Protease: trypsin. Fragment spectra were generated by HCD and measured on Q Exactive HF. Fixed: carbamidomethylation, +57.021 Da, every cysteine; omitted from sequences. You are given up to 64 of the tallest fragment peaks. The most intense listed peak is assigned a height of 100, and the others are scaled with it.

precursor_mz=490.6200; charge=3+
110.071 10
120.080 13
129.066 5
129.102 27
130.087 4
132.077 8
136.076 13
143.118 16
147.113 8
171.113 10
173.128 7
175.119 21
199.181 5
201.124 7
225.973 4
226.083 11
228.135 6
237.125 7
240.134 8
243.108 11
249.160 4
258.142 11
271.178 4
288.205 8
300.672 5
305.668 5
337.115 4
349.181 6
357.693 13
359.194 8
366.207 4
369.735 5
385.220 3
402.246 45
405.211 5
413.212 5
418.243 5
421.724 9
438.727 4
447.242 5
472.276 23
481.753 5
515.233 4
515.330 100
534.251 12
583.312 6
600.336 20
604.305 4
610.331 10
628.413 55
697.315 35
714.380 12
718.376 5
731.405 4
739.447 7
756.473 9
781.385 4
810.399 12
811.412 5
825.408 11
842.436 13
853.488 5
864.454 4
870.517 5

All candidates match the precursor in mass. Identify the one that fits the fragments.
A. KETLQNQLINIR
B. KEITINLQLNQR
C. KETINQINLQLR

Choice A, KETLQNQLINIR. Compare the matched b and y ions: 16 for A, 3 for B and 8 for C.

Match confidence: 99%
Labelled peaks: 175.119 -> y(1) +R; 288.205 -> y(2) +I; 402.246 -> y(3) +N; 515.330 -> y(4) +I; 628.413 -> y(5) +L; 756.473 -> y(6) +Q; 870.517 -> y(7) +N; 258.142 -> b(2) +KE; 359.194 -> b(3) +T; 472.276 -> b(4) +L; 600.336 -> b(5) +Q; 300.672 -> b(5)(2+); 714.380 -> b(6) +N; 357.693 -> b(6)(2+); 842.436 -> b(7) +Q; 421.724 -> b(7)(2+); 271.178 -> y(2)-NH3; 385.220 -> y(3)-NH3; 739.447 -> y(6)-NH3; 853.488 -> y(7)-NH3; 240.134 -> b(2)-H2O; 583.312 -> b(5)-NH3; 349.181 -> b(6)-NH3(2+); 825.408 -> b(7)-NH3; 413.212 -> b(7)-NH3(2+); 228.135 -> int IN; 243.108 -> int QN